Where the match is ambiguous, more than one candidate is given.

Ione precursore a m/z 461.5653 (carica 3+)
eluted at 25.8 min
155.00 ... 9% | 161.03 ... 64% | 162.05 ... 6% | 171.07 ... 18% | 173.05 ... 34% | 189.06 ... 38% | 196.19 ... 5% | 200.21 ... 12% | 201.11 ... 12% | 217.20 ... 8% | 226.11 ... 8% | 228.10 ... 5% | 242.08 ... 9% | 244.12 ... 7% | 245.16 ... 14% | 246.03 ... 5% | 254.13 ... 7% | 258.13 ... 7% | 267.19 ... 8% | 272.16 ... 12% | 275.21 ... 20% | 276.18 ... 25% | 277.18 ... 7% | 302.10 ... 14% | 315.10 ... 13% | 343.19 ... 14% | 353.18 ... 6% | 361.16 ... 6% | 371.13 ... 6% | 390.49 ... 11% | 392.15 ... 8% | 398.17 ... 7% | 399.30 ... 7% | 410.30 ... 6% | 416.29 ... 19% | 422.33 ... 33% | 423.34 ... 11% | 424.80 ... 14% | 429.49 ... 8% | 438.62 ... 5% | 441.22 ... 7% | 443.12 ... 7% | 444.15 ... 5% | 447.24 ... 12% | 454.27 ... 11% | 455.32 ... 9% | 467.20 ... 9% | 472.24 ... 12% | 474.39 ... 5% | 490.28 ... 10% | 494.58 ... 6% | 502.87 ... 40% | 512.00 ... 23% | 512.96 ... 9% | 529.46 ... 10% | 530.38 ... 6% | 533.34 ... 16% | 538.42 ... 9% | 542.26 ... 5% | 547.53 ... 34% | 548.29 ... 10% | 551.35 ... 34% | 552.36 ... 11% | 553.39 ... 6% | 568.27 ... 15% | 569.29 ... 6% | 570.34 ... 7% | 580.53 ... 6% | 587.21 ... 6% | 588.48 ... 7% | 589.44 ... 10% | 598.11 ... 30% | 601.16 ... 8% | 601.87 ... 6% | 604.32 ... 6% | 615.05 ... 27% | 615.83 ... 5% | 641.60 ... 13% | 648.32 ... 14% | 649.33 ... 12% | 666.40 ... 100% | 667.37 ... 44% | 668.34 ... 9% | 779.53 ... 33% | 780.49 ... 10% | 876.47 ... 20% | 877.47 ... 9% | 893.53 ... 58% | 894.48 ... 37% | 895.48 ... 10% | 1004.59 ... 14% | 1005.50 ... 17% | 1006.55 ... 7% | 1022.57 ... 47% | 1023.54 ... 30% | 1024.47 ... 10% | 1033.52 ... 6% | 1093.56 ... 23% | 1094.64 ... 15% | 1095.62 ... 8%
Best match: TSTAENIDEFKK
P(correct): 99%
Modifications: none; Chemical formula: C59H95N15O23; Calculated monoisotopic mass: 1381.6725 Da; Mass error: +1.1 ppm; Share of listed intensity explained: 59%; Measured neutral mass: 1381.674 Da
Ions assigned: 161.03 is a2 | 189.06 is b2 | 272.16 is b3-18 | 275.21 is y2 | 276.18 is y4(2+) | 343.19 is b4-18 | 361.16 is b4 | 390.49 is y6(2+) | 422.33 is y3 | 423.34 is y3 iso1 | 447.24 is y7(2+) | 472.24 is b5-18 or b9-18(2+) | 490.28 is b5 | 512.00 is y8(2+) | 533.34 is y4-18 | 547.53 is y9(2+) | 551.35 is y4 | 552.36 is y4 iso1 | 598.11 is y10(2+) | 604.32 is b6 | 641.60 is y11(2+) | 666.40 is y5 | 667.37 is y5 iso1 | 779.53 is y6 | 780.49 is y6 iso1 | 876.47 is y7-17 | 877.47 is y7-17 iso1 | 893.53 is y7 | 894.48 is y7 iso1 | 1004.59 is y8-18 | 1005.50 is y8-17 | 1006.55 is y8-17 iso1 | 1022.57 is y8 | 1023.54 is y8 iso1 | 1093.56 is y9 | 1094.64 is y9 iso1

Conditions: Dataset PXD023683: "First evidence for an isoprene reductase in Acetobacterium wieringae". The proteins had been digested by trypsin. Measured on Orbitrap Fusion Lumos (HCD). Fragments were measured at unit resolution, so match them within 0.5 m/z.